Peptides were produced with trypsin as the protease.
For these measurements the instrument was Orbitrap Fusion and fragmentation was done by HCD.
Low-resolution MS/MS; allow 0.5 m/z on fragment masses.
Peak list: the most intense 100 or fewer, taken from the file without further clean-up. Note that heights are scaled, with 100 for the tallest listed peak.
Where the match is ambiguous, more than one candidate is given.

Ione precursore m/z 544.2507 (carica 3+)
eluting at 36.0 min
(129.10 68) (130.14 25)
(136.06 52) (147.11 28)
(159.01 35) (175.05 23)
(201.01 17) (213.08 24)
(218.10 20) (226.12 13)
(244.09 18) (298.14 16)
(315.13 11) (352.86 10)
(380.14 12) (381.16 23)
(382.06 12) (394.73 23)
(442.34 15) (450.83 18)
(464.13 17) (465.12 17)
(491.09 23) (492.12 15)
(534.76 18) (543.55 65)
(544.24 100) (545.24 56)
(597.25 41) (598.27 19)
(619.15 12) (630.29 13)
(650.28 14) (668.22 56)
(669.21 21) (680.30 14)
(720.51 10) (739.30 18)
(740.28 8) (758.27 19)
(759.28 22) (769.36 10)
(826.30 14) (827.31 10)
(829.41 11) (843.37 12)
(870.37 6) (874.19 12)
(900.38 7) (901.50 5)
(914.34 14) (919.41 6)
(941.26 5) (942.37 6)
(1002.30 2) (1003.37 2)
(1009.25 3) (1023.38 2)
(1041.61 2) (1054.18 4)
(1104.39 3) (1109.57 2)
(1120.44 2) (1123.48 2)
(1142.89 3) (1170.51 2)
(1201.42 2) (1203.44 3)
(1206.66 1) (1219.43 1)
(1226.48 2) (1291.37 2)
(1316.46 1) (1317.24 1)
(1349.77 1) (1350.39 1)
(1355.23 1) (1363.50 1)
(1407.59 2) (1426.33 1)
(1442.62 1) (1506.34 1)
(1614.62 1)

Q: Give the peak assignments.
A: 129.10 y1-H2O, 136.06 imm Y, 147.11 y1, 159.01 imm W, 201.01 y2-NH3, 218.10 y2, 298.14 b2-NH3, 315.13 b2, 381.16 y3, 597.25 y5, 598.27 y5 isotope, 668.22 y6, 669.21 y6 isotope, 739.30 y7, 740.28 y7 isotope, 826.30 y8, 827.31 y8 isotope, 941.26 y9, 1201.42 y11-H2O, 1219.43 y11, 1316.46 y12

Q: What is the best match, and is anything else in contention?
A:
#1 WKPDYDSAASEYAK (near certain, 99%)

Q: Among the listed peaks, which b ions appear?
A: b2.